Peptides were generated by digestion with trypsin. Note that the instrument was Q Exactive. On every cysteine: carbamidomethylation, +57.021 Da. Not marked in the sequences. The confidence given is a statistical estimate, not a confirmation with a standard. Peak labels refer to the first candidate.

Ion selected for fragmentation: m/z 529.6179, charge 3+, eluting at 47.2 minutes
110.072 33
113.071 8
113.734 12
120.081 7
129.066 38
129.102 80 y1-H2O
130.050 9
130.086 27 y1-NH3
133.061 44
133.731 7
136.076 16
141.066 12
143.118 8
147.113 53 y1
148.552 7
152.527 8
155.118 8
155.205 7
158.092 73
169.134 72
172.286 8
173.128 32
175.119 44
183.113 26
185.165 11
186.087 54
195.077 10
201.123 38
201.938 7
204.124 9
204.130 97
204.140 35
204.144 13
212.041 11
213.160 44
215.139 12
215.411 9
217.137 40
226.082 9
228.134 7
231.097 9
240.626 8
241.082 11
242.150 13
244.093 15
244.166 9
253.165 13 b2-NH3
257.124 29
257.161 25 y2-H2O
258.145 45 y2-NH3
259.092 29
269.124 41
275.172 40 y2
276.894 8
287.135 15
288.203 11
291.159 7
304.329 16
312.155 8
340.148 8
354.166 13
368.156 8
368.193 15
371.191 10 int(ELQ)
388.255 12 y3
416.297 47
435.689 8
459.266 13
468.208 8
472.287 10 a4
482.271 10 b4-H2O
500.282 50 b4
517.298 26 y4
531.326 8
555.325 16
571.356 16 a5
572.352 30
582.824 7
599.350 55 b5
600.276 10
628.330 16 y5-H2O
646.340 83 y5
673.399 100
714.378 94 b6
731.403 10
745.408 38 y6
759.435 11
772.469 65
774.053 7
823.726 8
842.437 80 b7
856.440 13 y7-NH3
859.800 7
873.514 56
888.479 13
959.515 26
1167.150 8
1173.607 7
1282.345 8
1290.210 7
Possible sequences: {"IRETVDQVEELQK": "almost certain, 99%"}
Modifications: none
Formula: C67H115N19O25
Theoretical neutral mass: 1585.8312 Da
Precursor mass error: +0.5 ppm
Explained intensity: 33%
Cleavages seen: 9 of 12